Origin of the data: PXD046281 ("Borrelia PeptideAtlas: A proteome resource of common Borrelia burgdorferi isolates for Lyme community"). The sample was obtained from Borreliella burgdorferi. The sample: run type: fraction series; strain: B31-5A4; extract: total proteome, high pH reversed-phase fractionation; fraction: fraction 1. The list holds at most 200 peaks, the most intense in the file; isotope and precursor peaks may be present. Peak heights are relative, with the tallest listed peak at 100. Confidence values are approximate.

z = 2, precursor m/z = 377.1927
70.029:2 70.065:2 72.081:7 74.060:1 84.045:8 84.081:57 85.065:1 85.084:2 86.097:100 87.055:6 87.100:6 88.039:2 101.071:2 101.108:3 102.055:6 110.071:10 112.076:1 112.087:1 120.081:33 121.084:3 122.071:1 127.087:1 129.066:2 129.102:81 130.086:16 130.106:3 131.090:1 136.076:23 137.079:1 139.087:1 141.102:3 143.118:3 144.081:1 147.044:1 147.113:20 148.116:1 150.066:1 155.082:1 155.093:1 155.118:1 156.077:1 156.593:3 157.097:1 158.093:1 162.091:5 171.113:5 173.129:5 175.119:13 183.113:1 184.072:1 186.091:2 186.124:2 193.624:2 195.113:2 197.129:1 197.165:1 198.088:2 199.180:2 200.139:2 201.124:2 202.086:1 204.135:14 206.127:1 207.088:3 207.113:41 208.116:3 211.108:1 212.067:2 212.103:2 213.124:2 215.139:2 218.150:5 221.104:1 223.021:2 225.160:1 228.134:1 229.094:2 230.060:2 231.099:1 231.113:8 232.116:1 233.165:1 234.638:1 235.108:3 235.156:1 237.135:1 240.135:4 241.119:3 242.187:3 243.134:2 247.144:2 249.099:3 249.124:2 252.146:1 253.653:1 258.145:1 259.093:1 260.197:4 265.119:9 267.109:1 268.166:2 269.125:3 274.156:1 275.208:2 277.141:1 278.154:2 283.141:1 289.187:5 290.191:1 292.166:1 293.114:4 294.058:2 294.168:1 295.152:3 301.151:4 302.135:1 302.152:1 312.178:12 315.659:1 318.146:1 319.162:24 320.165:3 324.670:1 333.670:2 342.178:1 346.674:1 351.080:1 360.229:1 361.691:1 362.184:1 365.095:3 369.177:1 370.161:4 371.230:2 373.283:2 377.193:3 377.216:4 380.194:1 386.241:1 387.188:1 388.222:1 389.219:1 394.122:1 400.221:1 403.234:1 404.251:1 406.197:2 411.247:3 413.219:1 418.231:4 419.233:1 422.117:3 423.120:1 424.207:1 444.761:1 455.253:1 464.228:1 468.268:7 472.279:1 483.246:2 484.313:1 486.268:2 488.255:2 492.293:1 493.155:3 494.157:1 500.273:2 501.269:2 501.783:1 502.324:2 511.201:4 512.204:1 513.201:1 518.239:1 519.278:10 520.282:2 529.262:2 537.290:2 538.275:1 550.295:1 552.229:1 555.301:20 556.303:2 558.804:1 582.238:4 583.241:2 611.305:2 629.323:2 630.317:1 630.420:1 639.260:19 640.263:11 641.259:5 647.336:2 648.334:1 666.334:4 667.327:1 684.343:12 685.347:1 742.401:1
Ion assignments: 147.113 y1 +K, 204.135 y2 +G, 319.162 y3 +N(deam), 418.231 y4 +V, 519.278 y5 +T, 235.108 b2 +SF, 129.102 y1-H2O, 130.086 y1-NH3, 186.124 y2-H2O, 301.151 y3-H2O, 302.135 y3-NH3, 400.221 y4-H2O, 501.269 y5-H2O, 324.670 y6-H2O++, 318.146 b3-H2O, 207.113 a2, 377.193 precursor++, 72.081 immonium V, 74.060 immonium T, 84.081 immonium K-NH3, 101.108 immonium K, 120.081 immonium F, 85.084 immonium K-NH3 isotope, 121.084 immonium F isotope, 130.106 y1-H2O isotope, 131.090 y1-NH3 isotope, 148.116 y1 isotope, 208.116 a2 isotope, 302.152 y3-H2O isotope, 320.165 y3 isotope, 419.233 y4 isotope, 520.282 y5 isotope
Proposed peptide: SFTVN(deam)GK
Certainty: 99%
PTMs: deamidation on N5
Error: +0.5 ppm
Intensity explained: 39%
Observed mass: 752.371 Da